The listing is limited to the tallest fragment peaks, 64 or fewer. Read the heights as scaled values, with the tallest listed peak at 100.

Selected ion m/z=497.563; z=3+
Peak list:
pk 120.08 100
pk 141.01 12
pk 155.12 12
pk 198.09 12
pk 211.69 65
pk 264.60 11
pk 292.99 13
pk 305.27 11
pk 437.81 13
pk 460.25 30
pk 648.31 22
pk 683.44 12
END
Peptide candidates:
  EYQGFAFGMGVER - toss-up
Measured neutral mass: 1489.667 Da
Peak labels: 120.08 immonium F, 460.25 y4+, 648.31 y6+

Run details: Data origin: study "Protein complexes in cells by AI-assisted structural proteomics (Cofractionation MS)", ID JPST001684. Sample: Bacillus subtilis subsp. subtilis str. 168. Conditions of this sample: strain: 168. Protein digestion was performed with trypsin. Acquired on Q Exactive.